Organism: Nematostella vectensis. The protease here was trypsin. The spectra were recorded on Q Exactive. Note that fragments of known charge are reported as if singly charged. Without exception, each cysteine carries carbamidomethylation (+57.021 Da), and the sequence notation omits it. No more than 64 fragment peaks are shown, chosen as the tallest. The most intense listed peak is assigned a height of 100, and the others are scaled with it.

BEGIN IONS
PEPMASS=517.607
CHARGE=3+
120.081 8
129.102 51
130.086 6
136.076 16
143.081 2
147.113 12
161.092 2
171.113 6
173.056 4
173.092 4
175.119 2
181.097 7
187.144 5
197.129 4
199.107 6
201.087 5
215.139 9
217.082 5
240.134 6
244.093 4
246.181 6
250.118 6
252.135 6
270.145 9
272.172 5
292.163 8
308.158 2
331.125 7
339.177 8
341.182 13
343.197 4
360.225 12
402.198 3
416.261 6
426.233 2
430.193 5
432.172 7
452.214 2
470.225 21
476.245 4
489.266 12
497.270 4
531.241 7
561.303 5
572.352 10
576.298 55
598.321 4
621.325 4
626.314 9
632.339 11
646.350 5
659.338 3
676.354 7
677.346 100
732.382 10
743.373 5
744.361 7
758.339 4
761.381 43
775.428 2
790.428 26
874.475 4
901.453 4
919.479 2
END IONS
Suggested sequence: YKPTAAEITSENVK
Reliability: confident
Close rivals: nothing close
Modifications: none
Theoretical neutral mass: 1549.7988 Da
Matched intensity: 82%
Backbone bonds with an ion: 10 of 13
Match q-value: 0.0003
Protein: Protein disulfide-isomerase (NEMVEDRAFT_v1g118540, A7SHH5)
Residues: 324-337
Taxon: Nematostella vectensis
Precursor neutral mass: 1549.799 Da
Peaks accounted for: y1-H2O 129.10 | y1-NH3 130.09 | immonium Y 136.08 | int AA 143.08 | y1 147.11 | int PT-CO 171.11 | int TA 173.09 | int PT-H2O 181.10 | int IT-CO 187.14 | int IT-H2O 197.13 | int PT 199.11 | int AE 201.09 | int IT 215.14 | int SE 217.08 | int EN 244.09 | y2 246.18 | int PTA-H2O 252.14 | int PTA 270.15 | b2 292.16 | b6-NH3^2 308.16 | int SEN 331.13 | y6^2 339.18 | int PTAA 341.18 | y3-NH3 343.20 | y3 360.23 | int SENV 430.19 | int TSEN 432.17 | int PTAAE 470.23 | y4 489.27 | b5 561.30 | y5 576.30 | y12-H2O^2 621.33 | b6 632.34 | y6-H2O 659.34 | y6 677.35 | b7-H2O 743.37 | b7-NH3 744.36 | b7 761.38 | y7 790.43 | b8 874.48 | y8-H2O 901.45 | y8 919.48